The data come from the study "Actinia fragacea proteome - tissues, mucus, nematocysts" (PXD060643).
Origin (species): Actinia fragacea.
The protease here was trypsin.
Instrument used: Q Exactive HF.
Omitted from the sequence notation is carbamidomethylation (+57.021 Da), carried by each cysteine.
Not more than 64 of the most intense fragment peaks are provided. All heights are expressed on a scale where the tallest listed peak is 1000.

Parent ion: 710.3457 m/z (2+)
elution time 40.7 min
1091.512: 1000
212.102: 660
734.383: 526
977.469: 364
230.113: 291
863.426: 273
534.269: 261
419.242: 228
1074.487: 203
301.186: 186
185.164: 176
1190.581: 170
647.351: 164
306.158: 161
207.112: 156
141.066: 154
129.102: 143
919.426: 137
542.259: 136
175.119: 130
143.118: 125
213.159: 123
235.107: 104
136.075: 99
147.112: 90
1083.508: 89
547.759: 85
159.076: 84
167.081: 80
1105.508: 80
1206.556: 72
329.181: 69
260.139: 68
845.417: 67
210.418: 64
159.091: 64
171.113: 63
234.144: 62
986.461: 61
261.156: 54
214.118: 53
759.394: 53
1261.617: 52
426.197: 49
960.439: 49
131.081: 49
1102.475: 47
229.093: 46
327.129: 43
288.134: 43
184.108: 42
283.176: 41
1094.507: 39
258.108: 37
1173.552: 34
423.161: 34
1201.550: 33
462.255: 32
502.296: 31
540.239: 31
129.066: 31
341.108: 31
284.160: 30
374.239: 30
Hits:
1. GTAVNNESIDIMR (near certain, 99%)
Mods: none
Monoisotopic mass: 1418.6824 Da
Precursor mass error: -3.9 ppm
Share of listed intensity explained: 69%
Bonds covered: 11 of 12
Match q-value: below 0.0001
Stretches of unproven order: G1-T2
Identified fragments:
1091.512: 1000 "y9"
212.102: 660 "b3-H2O"
734.383: 526 "y6"
977.469: 364 "y8"
230.113: 291 "b3"
863.426: 273 "y7"
534.269: 261 "y4"
419.242: 228 "y3"
1074.487: 203 "y9-NH3"
301.186: 186 "a4"
185.164: 176 "?"
1190.581: 170 "y10"
647.351: 164 "y5"
306.158: 161 "y2"
207.112: 156 "?"
141.066: 154 "b2-H2O"
129.102: 143 "?"
919.426: 137 "?"
542.259: 136 "?"
175.119: 130 "y1"
143.118: 125 "internal AV-CO"
213.159: 123 "?"
235.107: 104 "?"
136.075: 99 "?"
147.112: 90 "?"
1083.508: 89 "?"
547.759: 85 "?"
159.076: 84 "b2"
167.081: 80 "?"
1105.508: 80 "?"
1206.556: 72 "?"
329.181: 69 "b4"
260.139: 68 "?"
845.417: 67 "y7-H2O"
210.418: 64 "?"
159.091: 64 "?"
171.113: 63 "internal AV"
234.144: 62 "?"
986.461: 61 "?"
261.156: 54 "?"
214.118: 53 "internal VN"
759.394: 53 "?"
1261.617: 52 "y11"
426.197: 49 "b5-NH3"
960.439: 49 "y8-NH3"
131.081: 49 "a2"
1102.475: 47 "?"
229.093: 46 "internal NN"
327.129: 43 "?"
288.134: 43 "?"
184.108: 42 "?"
283.176: 41 "?"
1094.507: 39 "?"
258.108: 37 "?"
1173.552: 34 "y10-NH3"
423.161: 34 "?"
1201.550: 33 "?"
462.255: 32 "?"
502.296: 31 "?"
540.239: 31 "b6-NH3"
129.066: 31 "?"
341.108: 31 "?"
284.160: 30 "?"
374.239: 30 "?"
Probably co-isolated: VLTWCQEQINK/2 at m/z 709.86, with y1 147.112, b2 213.159, y2 261.156, y3 374.239, y4 502.296, y6 759.394, y7 919.426, y8 1105.508, y9 1206.556